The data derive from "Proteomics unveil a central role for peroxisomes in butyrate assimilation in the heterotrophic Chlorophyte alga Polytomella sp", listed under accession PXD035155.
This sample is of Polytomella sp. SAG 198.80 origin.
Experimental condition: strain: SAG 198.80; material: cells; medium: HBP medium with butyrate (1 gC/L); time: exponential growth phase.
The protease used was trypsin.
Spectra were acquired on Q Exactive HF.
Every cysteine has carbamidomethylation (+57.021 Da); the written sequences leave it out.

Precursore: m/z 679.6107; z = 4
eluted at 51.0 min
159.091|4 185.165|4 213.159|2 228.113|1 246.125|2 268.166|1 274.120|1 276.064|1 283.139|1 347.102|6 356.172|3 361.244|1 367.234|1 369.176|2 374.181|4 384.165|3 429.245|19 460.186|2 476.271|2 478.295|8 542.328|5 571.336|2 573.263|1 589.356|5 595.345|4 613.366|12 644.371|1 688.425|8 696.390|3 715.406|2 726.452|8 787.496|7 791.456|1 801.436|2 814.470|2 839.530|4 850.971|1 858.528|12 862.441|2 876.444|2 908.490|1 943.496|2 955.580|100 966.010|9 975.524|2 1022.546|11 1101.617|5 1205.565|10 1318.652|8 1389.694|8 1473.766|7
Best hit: IVADCLIDDVKDKEFDLIALPGGAK - 99%
Cleavages seen: 13 of 24
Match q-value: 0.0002
Source protein: DJ-1/PfpI domain-containing protein (PPAR00522_LOCUS13917, A0A7S0YN02)
Residues: 100-124
Peak identities:
185.165,a2
213.159,b2
268.166,internal LPG
283.139,internal PGGA
347.102,internal ADC
429.245,y5
460.186,internal ADCL
542.328,y6
613.366,y7
726.452,y8
801.436,y15++
839.530,y9
850.971,y16++
908.490,y17++
966.010,y18++
1022.546,y19++
1101.617,y11
1473.766,y14
Likely also present: AGSWPAVVLDTLK/2 at m/z 678.88, with y3 361.244, y4 476.271, y5 589.356, y6 688.425, y8 858.528, y9 955.580